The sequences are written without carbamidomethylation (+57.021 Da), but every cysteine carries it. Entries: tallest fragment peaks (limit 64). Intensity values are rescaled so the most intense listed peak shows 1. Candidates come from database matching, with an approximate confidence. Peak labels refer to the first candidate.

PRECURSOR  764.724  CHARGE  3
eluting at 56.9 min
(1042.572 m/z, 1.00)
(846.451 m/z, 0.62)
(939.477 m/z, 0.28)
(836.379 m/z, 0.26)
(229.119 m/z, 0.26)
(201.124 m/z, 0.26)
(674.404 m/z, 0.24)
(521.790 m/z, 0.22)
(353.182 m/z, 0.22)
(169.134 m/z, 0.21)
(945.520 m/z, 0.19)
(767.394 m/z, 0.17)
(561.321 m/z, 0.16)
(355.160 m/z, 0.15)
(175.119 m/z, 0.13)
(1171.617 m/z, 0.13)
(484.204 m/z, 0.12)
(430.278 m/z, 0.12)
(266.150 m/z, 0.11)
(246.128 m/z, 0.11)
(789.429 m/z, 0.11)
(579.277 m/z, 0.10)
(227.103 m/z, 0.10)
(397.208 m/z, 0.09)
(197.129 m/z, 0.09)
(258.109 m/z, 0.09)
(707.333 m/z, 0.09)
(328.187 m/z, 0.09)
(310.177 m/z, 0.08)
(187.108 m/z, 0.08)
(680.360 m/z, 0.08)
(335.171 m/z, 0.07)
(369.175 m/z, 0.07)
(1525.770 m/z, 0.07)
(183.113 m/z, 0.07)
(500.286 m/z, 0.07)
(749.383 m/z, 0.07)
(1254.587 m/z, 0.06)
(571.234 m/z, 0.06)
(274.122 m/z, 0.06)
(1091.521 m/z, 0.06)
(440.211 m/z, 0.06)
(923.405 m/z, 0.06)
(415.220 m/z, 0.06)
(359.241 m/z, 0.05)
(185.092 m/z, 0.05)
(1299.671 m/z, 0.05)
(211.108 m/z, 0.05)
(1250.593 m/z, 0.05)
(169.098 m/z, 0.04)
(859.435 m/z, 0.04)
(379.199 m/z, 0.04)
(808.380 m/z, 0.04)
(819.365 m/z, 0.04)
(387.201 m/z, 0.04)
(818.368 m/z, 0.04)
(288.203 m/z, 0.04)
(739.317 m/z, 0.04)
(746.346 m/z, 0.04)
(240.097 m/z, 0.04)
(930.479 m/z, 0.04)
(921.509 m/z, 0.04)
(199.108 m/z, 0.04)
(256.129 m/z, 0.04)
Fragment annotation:
175.119	y1 +R
288.203	y2 +L
359.241	y3 +A
430.278	y4 +A
561.321	y5 +M
674.404	y6 +L
789.429	y7 +D
846.451	y8 +G
945.520	y9 +V
1042.572	y10 +P
521.790	y10^2
1171.617	y11 +E
1299.671	y12 +Q
1525.770	y14 +PE
939.477	y18^2
229.119	b2 +EV
328.187	b3 +V
415.220	b4 +S
680.360	b7 +PPA
767.394	b8 +S
1250.593	b12
930.479	y18-H2O^2
211.108	b2-H2O
310.177	b3-H2O
397.208	b4-H2O
749.383	b8-H2O
201.124	a2
169.098	internal-PA
169.134	internal-PV-CO
185.092	internal-SP
187.108	internal-VS
197.129	internal-PV
199.108	internal-PE-CO
227.103	internal-PE
240.097	internal-EQ-H2O
256.129	internal-PAS
258.109	internal-EQ
266.150	internal-PPA
274.122	internal-MAA
353.182	internal-SPPA
355.160	internal-PEQ
369.175	internal-PVGD
484.204	internal-PEQE
579.277	internal-PPASPE
Matches:
* EVVSPPASPEQEPVGDLMAALR: very high, 99%
PTMs: none
Elemental formula: C99H162N26O34S
Explained intensity: 83%
Bond coverage: 17 of 21
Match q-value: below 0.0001
Protein match: Non-homologous end joining protein Ku (ku, Q0RCZ8)
Location: 227-248
Organism: Frankia alni
Order not shown by the fragments: E1-V2, P5-A7, P9-E10

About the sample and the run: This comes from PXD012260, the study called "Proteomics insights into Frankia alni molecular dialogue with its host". Taxonomy: Frankia alni ACN14a. Recorded for this sample: strain: ACN14a. Proteolysis: trypsin. Mass spectrometer used: Q Exactive.